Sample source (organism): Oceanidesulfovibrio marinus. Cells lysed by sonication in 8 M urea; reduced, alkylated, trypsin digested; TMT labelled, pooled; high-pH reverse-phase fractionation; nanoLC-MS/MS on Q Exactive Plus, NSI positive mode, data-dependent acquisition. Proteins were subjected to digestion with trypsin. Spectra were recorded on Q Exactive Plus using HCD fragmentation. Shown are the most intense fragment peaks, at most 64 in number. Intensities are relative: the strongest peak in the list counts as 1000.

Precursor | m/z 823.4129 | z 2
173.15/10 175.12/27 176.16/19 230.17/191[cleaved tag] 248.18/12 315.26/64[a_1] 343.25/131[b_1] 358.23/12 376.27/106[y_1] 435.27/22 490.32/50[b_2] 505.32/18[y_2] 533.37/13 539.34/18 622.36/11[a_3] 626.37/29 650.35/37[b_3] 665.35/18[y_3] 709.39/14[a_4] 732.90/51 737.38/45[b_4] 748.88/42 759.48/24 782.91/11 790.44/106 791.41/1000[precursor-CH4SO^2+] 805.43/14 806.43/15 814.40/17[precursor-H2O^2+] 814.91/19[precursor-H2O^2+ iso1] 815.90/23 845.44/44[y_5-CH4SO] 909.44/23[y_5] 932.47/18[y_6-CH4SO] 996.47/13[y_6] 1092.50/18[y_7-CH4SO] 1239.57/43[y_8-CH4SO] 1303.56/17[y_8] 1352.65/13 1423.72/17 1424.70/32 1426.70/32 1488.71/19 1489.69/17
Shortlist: {"(tmt)-IFC(cam)SPM(ox)C(cam)EK(tmt)": "confident"}
Modified residues: a TMT 6/10/11-plex tag on the N-terminus, carbamidomethylation on C3, oxidation on M6, carbamidomethylation on C7 and a TMT 6/10/11-plex tag on K9
Molecular formula: C65[13C]8H118N14[15N]2O20S3
Share of listed intensity explained: 77%
Cleavages seen: 7 of 8
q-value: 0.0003
Protein: FprA family A-type flavoprotein (DQK91_13865, A0A6P1ZEH7)
Protein's organism: Oceanidesulfovibrio marinus
Precursor neutral mass: 1644.811 Da